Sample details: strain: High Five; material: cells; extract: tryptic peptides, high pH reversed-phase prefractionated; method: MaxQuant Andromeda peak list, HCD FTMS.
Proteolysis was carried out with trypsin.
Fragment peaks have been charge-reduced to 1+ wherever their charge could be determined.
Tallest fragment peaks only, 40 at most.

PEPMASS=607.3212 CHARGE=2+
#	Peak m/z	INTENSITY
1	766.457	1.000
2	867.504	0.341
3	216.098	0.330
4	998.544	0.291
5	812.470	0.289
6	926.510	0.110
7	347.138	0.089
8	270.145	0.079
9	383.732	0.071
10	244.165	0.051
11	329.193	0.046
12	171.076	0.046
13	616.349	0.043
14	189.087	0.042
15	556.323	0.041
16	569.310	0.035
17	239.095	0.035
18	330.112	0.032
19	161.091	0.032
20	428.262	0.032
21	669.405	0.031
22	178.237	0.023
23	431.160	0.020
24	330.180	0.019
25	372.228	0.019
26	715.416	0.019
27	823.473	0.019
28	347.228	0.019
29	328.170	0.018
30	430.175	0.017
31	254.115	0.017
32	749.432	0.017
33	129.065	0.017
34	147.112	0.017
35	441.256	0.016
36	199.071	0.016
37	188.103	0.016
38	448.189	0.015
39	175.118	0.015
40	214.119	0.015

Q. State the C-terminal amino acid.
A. R = arginine.

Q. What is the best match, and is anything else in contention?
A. TNMTPLQVGPR
Confidence: very high
Alternative assignments: -

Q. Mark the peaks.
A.
y1: 175.118
a2: 188.103
b2-NH3: 199.071
b2: 216.098
y3: 329.193
b3-NH3: 330.112
b3: 347.138
y7++: 383.732
y4: 428.262
b4-H2O: 430.175
b4-NH3: 431.160
b4: 448.189
y5: 556.323
y6: 669.405
y7-NH3: 749.432
y7: 766.457
y8: 867.504
y9: 998.544

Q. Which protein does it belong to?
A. Protein purity of essence isoform X1 (LOC118262946, A0A9R0DUV4, Spodoptera frugiperda), residues 725 to 735; it is shared, with other genes numbering 2.

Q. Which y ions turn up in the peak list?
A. y1, y3, y4, y5, y6, y7, y8 and y9.